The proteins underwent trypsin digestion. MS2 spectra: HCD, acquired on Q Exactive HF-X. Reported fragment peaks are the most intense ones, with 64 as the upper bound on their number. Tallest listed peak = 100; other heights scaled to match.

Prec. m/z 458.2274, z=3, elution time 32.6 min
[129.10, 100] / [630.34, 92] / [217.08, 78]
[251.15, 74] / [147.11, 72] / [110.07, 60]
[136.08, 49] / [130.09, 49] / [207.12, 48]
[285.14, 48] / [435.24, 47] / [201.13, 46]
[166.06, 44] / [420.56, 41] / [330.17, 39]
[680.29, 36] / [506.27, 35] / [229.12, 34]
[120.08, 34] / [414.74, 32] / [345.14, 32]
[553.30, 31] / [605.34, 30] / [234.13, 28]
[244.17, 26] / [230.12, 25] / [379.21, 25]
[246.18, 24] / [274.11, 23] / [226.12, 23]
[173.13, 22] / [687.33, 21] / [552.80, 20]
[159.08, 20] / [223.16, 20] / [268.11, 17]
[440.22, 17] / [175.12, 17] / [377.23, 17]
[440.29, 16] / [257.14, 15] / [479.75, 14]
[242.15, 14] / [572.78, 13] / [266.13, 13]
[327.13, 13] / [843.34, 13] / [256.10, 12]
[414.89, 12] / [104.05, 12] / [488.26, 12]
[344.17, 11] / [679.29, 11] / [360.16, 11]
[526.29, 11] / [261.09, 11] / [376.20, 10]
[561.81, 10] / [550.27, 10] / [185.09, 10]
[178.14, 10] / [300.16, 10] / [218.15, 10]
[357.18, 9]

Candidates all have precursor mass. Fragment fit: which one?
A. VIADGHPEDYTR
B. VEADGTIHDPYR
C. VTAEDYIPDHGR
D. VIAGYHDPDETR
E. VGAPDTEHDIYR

Pick B, VEADGTIHDPYR. b and y ions that find a matching peak: 1 for A, 9 for B, 3 for C, 1 for D and 2 for E.

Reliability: secure
Matched peaks:
m/z 175.12: y1
m/z 435.24: y3
m/z 550.27: y4
m/z 687.33: y5
m/z 344.17: y5^2+
m/z 479.75: y8^2+
m/z 572.78: y10^2+
m/z 229.12: b2
m/z 300.16: b3
m/z 201.13: a2
m/z 110.07: immonium H
m/z 136.08: immonium Y
Probable co-eluting peptide: LHQFNKVEMVK, 3+, precursor 458.26. Ions: y1 147.11, y2 246.18, b2 251.15, y3 377.23, b3 379.21, y4 506.27, y5 605.34